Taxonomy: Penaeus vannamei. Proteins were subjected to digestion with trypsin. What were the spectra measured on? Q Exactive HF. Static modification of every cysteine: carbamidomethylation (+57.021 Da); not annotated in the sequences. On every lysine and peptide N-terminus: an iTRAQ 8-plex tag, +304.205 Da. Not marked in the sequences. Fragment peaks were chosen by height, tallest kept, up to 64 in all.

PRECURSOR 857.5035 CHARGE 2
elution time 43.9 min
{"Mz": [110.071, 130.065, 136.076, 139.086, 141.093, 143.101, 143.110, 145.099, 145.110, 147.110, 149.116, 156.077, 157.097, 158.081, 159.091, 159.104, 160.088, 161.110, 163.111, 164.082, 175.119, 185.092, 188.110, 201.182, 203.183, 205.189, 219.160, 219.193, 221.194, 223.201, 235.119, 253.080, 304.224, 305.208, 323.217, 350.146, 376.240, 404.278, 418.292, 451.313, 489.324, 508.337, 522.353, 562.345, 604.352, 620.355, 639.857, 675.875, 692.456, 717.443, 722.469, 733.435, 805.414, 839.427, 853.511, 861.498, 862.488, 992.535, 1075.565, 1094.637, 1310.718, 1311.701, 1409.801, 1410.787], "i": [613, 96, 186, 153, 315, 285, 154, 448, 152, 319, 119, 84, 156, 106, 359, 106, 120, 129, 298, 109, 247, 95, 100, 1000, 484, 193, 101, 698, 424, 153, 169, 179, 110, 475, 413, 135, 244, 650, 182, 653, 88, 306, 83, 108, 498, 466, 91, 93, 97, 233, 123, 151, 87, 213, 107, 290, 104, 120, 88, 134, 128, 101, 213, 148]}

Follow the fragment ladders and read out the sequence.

The precursor sits at m/z 857.5035 with charge 2+, so the neutral mass is 1712.992 Da.

y ladder, read from the C-terminal end, beginning with water plus a proton (19.018):
y1 451.313: +432.295 = K(+304.21)
y2 508.337: +57.024 = G
y4 722.469: +214.132 = possibly L/I + T
y5 853.511: +131.042 = M
y7 1094.637: +241.126 = possibly L/I + Q
y9 1310.718: +216.081 = possibly D + T, or E + S
Subtracting the last y ion from MH+: 403.28 = V with the terminal +304.21

b-ion ladder, read starting at the N-terminus, from a single proton (1.007):
b1 404.278: +403.271 = V with the terminal +304.21
b3 620.355: +216.077 = possibly D + T, or E + S
b4 733.435: +113.080 = L/I
b5 861.498: +128.063 = Q
b6 992.535: +131.037 = M

These singly charged ions give only part of the sequence: V[216.077 Da]LQM[214.132 Da]GK. Each L may be isoleucine.

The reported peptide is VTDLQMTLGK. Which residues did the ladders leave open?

TD weighs 216.075, for the gap of 216.077.
TL weighs 214.132, for the gap of 214.132.
The peptide's calculated mass is 1712.996 Da.

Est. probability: 99%
Peak assignments: 451.313 = y1 +K | 508.337 = y2 +G | 722.469 = y4 +TL | 853.511 = y5 +M | 1094.637 = y7 +LQ | 1310.718 = y9 +TD | 404.278 = b1 +V | 620.355 = b3 +TD | 733.435 = b4 +L | 861.498 = b5 +Q | 992.535 = b6 +M | 1075.565 = b7-H2O